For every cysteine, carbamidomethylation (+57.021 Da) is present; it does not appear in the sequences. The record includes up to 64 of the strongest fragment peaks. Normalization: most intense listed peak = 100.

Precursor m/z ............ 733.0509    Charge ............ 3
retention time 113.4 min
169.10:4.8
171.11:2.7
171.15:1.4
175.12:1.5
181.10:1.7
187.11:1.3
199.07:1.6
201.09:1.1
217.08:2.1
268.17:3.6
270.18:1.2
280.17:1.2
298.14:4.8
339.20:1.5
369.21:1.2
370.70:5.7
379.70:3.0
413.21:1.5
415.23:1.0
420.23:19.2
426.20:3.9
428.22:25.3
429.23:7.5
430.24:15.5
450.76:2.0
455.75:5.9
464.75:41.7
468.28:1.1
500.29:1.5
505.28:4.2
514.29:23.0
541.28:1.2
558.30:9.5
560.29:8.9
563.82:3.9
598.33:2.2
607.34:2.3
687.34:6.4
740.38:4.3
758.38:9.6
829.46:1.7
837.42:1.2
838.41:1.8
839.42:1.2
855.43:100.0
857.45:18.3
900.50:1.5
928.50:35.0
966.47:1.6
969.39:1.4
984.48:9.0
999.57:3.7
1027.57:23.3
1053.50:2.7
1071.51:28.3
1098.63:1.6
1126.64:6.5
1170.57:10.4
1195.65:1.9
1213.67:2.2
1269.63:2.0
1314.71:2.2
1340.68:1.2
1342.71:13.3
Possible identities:
* RQFQPTVAVVSEPAEQPASR (firm)
Elemental formula: C95H153N29O31 | Theoretical neutral mass: 2196.1287 Da | Intensity explained: 91% | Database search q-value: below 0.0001
Assigned peaks: internal PA = 169.10; internal VA = 171.11; y1 = 175.12; internal VS = 187.11; internal SE-H2O = 199.07; internal AE = 201.09; internal SE = 217.08; internal VAV = 270.18; internal EPA = 298.14; internal PTVA = 369.21; b6-H2O(2+) = 370.70; b6(2+) = 379.70; y4-NH3 = 413.21; b7-H2O(2+) = 420.23; internal PAEQ = 426.20; y8(2+) = 428.22; b7(2+) = 429.23; y4 = 430.24; b8-H2O(2+) = 455.75; b8(2+) = 464.75; internal PTVAV = 468.28; b9-H2O(2+) = 505.28; b9(2+) = 514.29; y5-NH3 = 541.28; y5 = 558.30; b4 = 560.29; b10(2+) = 563.82; b11-H2O(2+) = 598.33; b11(2+) = 607.34; y6 = 687.34; b6-H2O = 740.38; y8-H2O = 837.42; y8-NH3 = 838.41; y8 = 855.43; a8 = 900.50; b8 = 928.50; y9-H2O = 966.47; y9 = 984.48; a9 = 999.57; b9 = 1027.57; y10-H2O = 1053.50; y10 = 1071.51; b10 = 1126.64; y11 = 1170.57; b11-H2O = 1195.65; b11 = 1213.67; y12 = 1269.63; a12 = 1314.71; y13 = 1340.68; b12 = 1342.71

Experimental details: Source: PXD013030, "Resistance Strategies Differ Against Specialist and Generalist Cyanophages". Sample conditions: organism: Synechococcus; treatment: cyanophage infection. Proteins were digested with trypsin. Instrument used: Q Exactive. Fragmentation used: HCD.